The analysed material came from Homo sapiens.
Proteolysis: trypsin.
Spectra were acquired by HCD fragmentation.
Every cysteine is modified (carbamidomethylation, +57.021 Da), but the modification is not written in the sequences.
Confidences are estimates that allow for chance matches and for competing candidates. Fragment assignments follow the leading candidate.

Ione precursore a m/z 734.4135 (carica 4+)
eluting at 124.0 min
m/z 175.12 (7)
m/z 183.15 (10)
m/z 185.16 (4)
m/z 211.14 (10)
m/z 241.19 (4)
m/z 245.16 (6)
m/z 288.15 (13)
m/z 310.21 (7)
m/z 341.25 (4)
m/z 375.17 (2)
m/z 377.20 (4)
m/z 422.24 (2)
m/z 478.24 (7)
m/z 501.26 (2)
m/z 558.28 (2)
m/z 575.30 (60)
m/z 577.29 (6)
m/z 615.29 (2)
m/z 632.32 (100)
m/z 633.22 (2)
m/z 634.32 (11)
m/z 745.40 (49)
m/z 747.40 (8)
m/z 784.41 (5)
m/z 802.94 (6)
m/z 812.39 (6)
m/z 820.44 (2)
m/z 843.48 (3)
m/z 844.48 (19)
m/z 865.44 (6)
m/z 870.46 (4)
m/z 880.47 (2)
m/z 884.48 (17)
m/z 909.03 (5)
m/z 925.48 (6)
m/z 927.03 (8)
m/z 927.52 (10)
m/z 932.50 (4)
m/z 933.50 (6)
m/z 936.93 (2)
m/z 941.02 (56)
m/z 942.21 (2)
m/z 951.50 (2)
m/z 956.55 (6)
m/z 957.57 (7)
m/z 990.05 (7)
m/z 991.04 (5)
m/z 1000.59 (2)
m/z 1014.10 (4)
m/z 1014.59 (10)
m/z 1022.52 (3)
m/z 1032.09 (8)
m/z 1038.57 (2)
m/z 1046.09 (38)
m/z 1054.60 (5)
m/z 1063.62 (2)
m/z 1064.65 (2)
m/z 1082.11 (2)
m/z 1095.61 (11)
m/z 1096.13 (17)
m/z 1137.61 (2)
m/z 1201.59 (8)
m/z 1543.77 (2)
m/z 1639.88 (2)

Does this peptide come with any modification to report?
Yes, record oxidation on M6.

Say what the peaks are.
* 175.12 = y1+
* 183.15 = int LP-CO
* 211.14 = int LP
* 288.15 = y5++
* 310.21 = int PLV
* 341.25 = b3+
* 375.17 = int M(ox)VQ
* 377.20 = y3+
* 422.24 = b8++
* 478.24 = y4+
* 558.28 = y5-NH3+
* 575.30 = y5+
* 615.29 = y6-NH3+
* 632.32 = y6+
* 745.40 = y7+
* 802.94 = b14++
* 843.48 = b8+
* 844.48 = y8+
* 884.48 = b15++
* 932.50 = b16-NH3++
* 933.50 = y16++
* 941.02 = b16++
* 956.55 = b9+
* 1046.09 = b18++
* 1054.60 = y10+
* 1095.61 = b19++

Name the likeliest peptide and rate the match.
1. KIVGAM(ox)VQIITYRDYLPLVLGPTAMR - 98%

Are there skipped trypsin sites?
Missed cleavages: 2; C-terminal to K1 and R13.